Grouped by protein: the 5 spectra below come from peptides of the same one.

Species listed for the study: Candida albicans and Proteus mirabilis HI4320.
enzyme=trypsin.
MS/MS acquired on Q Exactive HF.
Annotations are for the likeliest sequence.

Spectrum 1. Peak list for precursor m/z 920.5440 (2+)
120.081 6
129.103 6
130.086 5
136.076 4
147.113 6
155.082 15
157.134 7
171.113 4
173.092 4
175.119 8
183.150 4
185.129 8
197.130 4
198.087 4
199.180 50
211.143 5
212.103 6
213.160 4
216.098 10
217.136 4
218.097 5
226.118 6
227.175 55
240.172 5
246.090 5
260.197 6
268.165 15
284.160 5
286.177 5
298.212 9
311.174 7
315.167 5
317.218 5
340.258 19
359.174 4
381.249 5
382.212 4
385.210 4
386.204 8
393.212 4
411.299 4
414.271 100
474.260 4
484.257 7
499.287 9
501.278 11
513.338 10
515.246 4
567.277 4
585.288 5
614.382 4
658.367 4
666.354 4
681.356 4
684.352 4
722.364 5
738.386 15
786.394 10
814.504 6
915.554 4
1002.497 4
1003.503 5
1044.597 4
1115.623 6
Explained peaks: y1-H2O (129.103); y1-NH3 (130.086); y1 (147.113); int(PG) (155.082); int(LA-CO) (157.134); int(VA) (171.113); int(AT) (173.092); int(LA) (185.129); int(VP) (197.130); int(TN-H2O) (198.087); a2 (199.180); int(TN) (216.098); b2 (227.175); y2 (260.197); int(PGI) (268.165); int(LAT) (286.177); int(ILA) (298.212); int(TNV) (315.167); y3 (317.218); b3 (340.258); int(ATNV) (386.204); b4 (411.299); y4 (414.271); y5 (513.338); y6 (614.382); y8 (814.504); y9 (915.554); y10 (1044.597); y11 (1115.623)
Candidates:
#1 IILATNVAETSLTVPGIK (prob. 99%)

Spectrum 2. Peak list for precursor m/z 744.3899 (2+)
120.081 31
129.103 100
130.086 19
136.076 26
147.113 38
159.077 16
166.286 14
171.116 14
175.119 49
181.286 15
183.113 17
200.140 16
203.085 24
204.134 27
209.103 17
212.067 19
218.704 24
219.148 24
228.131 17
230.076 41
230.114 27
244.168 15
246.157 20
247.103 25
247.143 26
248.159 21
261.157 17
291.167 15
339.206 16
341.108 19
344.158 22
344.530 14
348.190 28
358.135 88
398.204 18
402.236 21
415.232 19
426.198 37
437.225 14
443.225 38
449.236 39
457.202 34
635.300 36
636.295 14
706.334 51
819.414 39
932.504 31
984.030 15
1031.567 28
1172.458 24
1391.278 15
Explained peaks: y1-H2O (129.103); y1-NH3 (130.086); y1 (147.113); int(TG) (159.077); y2 (204.134); b2-H2O (212.067); b2 (230.076); y3 (291.167); b3-NH3 (341.108); y4 (348.190); b3 (358.135); y5 (449.236); b4 (457.202); y7 (635.300); y8 (706.334); y9 (819.414); y10 (932.504); y11 (1031.567)
Candidates:
#1 DNQVVIIAGETGSGK (prob. 99%)

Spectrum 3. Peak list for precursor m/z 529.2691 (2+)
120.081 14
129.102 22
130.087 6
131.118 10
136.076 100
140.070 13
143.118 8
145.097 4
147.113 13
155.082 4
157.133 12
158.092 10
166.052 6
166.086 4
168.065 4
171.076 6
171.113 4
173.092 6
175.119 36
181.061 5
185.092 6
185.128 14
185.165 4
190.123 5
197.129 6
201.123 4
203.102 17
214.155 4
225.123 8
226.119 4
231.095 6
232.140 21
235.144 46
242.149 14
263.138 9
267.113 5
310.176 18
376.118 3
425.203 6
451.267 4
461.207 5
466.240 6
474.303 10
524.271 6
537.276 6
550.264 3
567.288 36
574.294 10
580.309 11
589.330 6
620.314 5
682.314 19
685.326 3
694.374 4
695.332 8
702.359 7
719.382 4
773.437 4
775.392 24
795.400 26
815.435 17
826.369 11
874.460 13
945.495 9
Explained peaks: imm(Y) (136.076); y1-NH3 (158.092); y1 (175.119); a2 (235.144); b2 (263.138); y4 (466.240); y5-NH3 (550.264); y5 (567.288); y6 (682.314); y7 (795.400)
Candidates:
#1 YVIDTGYAR (prob. 99%)
Probably co-isolated: IAVGEDVTVR (2+), giving b2 (185.128); y4 (474.303); y5 (589.330); y7 (775.392); y8 (874.460); y9 (945.495)

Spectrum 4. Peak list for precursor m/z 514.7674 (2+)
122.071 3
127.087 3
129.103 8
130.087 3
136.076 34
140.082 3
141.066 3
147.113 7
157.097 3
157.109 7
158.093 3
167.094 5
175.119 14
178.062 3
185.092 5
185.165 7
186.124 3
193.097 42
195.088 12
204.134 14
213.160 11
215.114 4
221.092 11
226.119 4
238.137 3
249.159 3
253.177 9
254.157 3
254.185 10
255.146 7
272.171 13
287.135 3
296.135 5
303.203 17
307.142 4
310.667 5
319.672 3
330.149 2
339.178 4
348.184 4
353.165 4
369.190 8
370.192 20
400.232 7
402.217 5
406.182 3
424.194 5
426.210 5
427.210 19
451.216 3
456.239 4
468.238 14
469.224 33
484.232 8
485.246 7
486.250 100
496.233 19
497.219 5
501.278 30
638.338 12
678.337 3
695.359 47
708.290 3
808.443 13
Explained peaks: imm(Y) (136.076); y1-H2O (157.109); y1-NH3 (158.093); int(GH-CO) (167.094); y1 (175.119); a2 (193.097); int(GH) (195.088); b2 (221.092); int(QP) (226.119); y2-NH3 (255.146); y2 (272.171); int(GHT) (296.135); y5-H2O^2 (310.667); y5^2 (319.672); y6-H2O^2 (339.178); y6^2 (348.184); y3 (400.232); int(GHTQ) (424.194); y4 (501.278); y5 (638.338); y6-NH3 (678.337); y6 (695.359); y7 (808.443)
Candidates:
#1 GYIGHTQPR (prob. 99%)

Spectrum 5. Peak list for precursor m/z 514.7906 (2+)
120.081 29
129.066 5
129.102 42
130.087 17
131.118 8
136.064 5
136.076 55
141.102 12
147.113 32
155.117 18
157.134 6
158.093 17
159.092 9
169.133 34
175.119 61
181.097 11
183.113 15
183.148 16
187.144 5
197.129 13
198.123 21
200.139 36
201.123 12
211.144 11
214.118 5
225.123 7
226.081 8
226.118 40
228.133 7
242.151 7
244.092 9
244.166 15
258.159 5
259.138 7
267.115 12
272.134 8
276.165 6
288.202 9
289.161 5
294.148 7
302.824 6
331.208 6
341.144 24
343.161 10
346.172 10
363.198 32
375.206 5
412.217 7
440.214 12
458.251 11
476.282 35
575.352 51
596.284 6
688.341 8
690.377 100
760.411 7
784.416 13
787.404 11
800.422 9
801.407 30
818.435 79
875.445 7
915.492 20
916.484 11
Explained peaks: y1-NH3 (158.093); y1 (175.119); int(IS-H2O) (183.113); a2 (183.148); int(PQ-CO) (198.123); int(IS) (201.123); b2 (211.144); int(PQ) (226.118); int(QD) (244.092); y2-H2O (258.159); y2-NH3 (259.138); y2 (276.165); int(PQD) (341.144); int(QDV) (343.161); y3-NH3 (346.172); y3 (363.198); int(PQDV) (440.214); y8^2 (458.251); y4 (476.282); y5 (575.352); y6 (690.377); y7-H2O (800.422); y7-NH3 (801.407); y7 (818.435); y8 (915.492)
Candidates:
#1 IPQDVISTR (prob. 99%)

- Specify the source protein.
  RNA helicase (hrpA, B4ETS2, Proteus mirabilis).

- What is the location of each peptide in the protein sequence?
  DNQVVIIAGETGSGK (88-102), GYIGHTQPR (119-127), IILATNVAETSLTVPGIK (340-357), YVIDTGYAR (358-366), IPQDVISTR (800-808).

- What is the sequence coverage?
  60 of the 1298 residues, or 5%.